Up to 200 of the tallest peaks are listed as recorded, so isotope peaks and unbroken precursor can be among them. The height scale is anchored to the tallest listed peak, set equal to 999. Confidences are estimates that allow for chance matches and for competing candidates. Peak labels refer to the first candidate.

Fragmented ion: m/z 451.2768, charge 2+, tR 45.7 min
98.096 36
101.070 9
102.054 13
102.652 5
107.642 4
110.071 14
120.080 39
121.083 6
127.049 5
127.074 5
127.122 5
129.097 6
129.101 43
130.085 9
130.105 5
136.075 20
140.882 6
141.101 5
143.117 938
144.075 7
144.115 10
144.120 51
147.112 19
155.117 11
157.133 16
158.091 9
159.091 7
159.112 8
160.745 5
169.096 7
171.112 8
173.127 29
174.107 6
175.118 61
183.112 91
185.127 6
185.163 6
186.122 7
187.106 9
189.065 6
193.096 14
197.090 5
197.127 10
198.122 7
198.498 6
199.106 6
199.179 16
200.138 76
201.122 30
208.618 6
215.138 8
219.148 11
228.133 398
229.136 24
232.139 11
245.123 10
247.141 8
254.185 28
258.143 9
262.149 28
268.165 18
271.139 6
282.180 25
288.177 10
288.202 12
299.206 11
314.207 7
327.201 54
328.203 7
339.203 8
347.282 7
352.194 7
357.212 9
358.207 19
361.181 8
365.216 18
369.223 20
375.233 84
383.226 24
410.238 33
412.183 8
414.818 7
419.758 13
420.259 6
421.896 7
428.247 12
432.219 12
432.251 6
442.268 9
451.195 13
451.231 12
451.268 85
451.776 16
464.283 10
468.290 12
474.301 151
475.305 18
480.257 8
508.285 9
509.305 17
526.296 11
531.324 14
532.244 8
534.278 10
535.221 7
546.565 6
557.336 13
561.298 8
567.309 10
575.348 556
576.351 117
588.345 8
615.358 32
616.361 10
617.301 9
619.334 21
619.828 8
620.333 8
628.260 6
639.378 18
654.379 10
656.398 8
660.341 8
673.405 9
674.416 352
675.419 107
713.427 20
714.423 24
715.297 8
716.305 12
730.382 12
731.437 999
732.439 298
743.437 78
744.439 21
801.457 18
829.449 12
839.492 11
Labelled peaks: y1 +R 175.12, y2 +S 262.15, y3 +L 375.23, y4 +V 474.30, y5 +T 575.35, y5 2+ 288.18, y6 +V 674.42, y7 +G 731.44, b1 +(cam)-I 171.11, b2 +G 228.13, b3 +V 327.20, b4 +T 428.25, y1-NH3 158.09, y2-NH3 245.12, y3-NH3 358.21, y5-H2O 557.34, y7-H2O 713.43, b4-H2O 410.24, b5-H2O 509.31, a1 143.12, a2 200.14, a3 299.21, p-H2O 2+ 442.27, internal VT-CO 173.13, internal VT-H2O 183.11, internal VT 201.12, internal GVT 258.14, internal TVL 314.21, internal GVTV 357.21, a1 13C 144.12, b2 13C 229.14, b3 13C 328.20, y4 13C 475.31, y5 13C 576.35, y6 13C 675.42, y7 13C 732.44
Best hit: (cam)-IGVTVLSR
Probability: 80%

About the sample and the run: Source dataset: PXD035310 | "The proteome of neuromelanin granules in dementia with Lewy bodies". Material from Homo sapiens was analysed. Enzymatic digestion was performed using trypsin. The instrument in this experiment was Orbitrap Fusion Lumos; ions were fragmented by HCD.